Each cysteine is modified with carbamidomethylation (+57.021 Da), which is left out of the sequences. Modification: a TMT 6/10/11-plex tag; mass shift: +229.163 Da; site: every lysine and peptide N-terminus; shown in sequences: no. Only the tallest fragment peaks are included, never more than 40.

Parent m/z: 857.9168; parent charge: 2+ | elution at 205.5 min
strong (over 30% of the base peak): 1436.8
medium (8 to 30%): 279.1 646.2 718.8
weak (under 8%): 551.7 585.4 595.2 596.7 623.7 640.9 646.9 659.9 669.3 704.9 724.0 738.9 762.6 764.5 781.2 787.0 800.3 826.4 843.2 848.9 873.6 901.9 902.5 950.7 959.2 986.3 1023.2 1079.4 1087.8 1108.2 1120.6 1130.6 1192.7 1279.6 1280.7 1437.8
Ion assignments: y2 +PY 279.1, y5 +CGV 595.2, y10 1130.6, b4 585.4, b9 1120.6, b10 +C 1280.7, b12 +GV 1436.8, b12 isotope 1437.8
Best candidate: NAGISFDSVCGVPY - 0.85
Mods: only the fixed ones
Chemical formula: C73[13C]4H116N17[15N]O24S
Calculated monoisotopic mass: 1713.8235 Da
Precursor mass error: -2.6 ppm
Share of listed intensity explained: 54%
Backbone bonds with an ion: 4 of 13
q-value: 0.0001
Protein's organism: Rattus norvegicus
Termini: one end was not made by the enzyme

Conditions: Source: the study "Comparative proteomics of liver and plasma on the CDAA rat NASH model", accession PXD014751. This one is from Rattus norvegicus. Experimental condition: strain: Han Wistar (RjHan:WI); time: 12 weeks on diet; diet: CDAA and CSAA animals mixed in one TMT plex. The enzyme used for digestion was trypsin. Precursors were fragmented using CID; instrument: Orbitrap Fusion Lumos. Fragment m/z values are accurate only to about 0.5.